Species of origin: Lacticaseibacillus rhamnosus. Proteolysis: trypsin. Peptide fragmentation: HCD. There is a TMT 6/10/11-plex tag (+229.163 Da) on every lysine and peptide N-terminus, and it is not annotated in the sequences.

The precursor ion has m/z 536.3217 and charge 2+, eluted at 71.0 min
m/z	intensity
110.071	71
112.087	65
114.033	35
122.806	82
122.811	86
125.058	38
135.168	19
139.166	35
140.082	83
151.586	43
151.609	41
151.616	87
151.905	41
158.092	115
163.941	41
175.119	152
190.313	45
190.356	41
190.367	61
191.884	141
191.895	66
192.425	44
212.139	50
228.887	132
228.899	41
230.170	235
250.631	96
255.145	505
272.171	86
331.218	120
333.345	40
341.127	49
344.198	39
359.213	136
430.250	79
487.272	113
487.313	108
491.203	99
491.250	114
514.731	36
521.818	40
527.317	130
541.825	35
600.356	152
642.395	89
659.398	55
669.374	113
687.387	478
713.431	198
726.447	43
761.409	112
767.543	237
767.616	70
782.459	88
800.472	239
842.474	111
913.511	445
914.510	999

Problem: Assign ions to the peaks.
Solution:
mz,ion
112.087,immonium R-NH3
158.092,y(1)-NH3
175.119,y(1)
230.170,intact tag
255.145,y(2)-NH3
272.171,y(2)
331.218,a(1)
359.213,b(1)
430.250,b(2)
487.272,b(3)
527.317,precursor-H2O²⁺
600.356,b(4)
642.395,y(6)
669.374,b(5)-H2O
687.387,b(5)
713.431,y(7)
782.459,b(6)-H2O
800.472,b(6)

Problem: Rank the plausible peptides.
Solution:
1) EAGISLPR	0.99

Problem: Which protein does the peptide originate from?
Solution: NlpC/P60 domain-containing protein (CYJ91_08745, A0AAP8J192), residues 323 to 330; the same sequence is also encoded elsewhere (other genes: 4).